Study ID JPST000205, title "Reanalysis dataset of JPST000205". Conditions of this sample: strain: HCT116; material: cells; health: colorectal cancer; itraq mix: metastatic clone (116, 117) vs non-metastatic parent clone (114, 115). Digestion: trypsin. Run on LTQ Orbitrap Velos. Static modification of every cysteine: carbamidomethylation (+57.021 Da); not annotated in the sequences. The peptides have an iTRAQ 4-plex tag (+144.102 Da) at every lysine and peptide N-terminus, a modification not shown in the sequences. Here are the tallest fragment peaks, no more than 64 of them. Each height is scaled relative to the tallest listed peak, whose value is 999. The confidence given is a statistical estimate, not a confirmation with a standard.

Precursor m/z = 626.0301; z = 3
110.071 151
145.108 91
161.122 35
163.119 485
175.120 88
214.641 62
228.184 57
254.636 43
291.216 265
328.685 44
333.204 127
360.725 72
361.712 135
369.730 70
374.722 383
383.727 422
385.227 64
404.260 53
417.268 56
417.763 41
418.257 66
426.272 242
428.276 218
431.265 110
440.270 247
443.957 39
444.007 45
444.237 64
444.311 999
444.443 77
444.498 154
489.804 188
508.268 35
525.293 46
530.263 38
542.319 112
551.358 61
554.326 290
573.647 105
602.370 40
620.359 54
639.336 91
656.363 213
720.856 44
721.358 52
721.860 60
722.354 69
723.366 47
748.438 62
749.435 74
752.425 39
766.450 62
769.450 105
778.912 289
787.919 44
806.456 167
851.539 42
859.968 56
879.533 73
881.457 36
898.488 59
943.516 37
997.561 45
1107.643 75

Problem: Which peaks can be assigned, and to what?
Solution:
m/z 291.216: y_1 +K
m/z 428.276: y_2 +H
m/z 214.641: y_2(2+)
m/z 542.319: y_3 +N
m/z 656.363: y_4 +N
m/z 328.685: y_4(2+)
m/z 769.450: y_5 +I
m/z 385.227: y_5(2+)
m/z 898.488: y_6 +E
m/z 997.561: y_7 +V
m/z 551.358: b_3 +RLH
m/z 333.204: b_4(2+) +N
m/z 766.450: b_5 +T
m/z 383.727: b_5(2+)
m/z 879.533: b_6 +I
m/z 440.270: b_6(2+)
m/z 489.804: b_7(2+) +V
m/z 1107.643: b_8 +E
m/z 554.326: b_8(2+)
m/z 525.293: y_3-NH3
m/z 639.336: y_4-NH3
m/z 752.425: y_5-NH3
m/z 881.457: y_6-NH3
m/z 748.438: b_5-H2O
m/z 374.722: b_5-H2O(2+)
m/z 431.265: b_6-H2O(2+)
m/z 851.539: a_6
m/z 620.359: p-NH3(3+)
m/z 110.071: H immonium
m/z 145.108: whole tag

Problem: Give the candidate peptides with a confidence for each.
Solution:
1) RLHNTIVEINNHK (0.99)

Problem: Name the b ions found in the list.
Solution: b3, b4, b5, b6, b7 and b8.

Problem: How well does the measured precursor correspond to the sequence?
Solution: The theoretical m/z is 626.0300, which gives an error of +0.1 ppm.

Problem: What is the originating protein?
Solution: Structural maintenance of chromosomes protein 4 (SMC4, Q9NTJ3), residues 886 to 898.

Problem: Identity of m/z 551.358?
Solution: You are looking at b_3 at m/z 551.358, which corresponds to the first 3 residues (RLH), charge 1+.